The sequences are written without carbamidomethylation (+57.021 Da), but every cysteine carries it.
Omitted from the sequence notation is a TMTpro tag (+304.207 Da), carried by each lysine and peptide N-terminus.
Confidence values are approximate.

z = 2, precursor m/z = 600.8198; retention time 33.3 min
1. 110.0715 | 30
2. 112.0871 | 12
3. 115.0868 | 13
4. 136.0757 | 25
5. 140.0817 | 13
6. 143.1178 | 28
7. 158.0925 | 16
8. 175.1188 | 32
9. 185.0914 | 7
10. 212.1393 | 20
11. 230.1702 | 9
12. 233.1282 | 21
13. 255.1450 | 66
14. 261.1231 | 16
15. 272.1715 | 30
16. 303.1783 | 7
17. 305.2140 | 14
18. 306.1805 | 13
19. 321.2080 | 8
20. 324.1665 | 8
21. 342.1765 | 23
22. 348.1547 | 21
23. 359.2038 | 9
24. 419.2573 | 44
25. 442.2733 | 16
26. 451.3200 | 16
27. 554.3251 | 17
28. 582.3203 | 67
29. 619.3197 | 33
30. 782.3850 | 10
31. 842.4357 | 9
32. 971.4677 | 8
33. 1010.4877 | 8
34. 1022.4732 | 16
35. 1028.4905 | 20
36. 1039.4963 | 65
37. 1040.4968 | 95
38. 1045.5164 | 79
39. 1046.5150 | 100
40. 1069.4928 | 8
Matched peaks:
* 175.1188 = y1 +R
* 272.1715 = y2 +P
* 359.2038 = y3 +S
* 619.3197 = y5 +PY
* 782.3850 = y6 +Y
* 419.2573 = b1 +N
* 582.3203 = b2 +Y
* 842.4357 = b4 +PY
* 158.0925 = y1-NH3
* 255.1450 = y2-NH3
* 342.1765 = y3-NH3
* 554.3251 = a2
* 348.1547 = internal PYS
* 112.0871 = imm R-NH3
* 136.0757 = imm Y
* 305.2140 = tag ion
Candidate: NYPYSPR (confidence 99%)
Modified residues: only the fixed ones | Monoisotopic mass: 1199.6260 Da | Mass error: -0.8 ppm | Bonds covered: 5 of 6 | Species: Homo sapiens | Measured neutral mass: 1199.625 Da

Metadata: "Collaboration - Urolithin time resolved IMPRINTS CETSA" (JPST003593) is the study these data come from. The specimen is from Homo sapiens. Conditions of this sample: strain: HEK293; material: cells; fraction: 8. Enzyme: trypsin. Acquired on Q Exactive with HCD.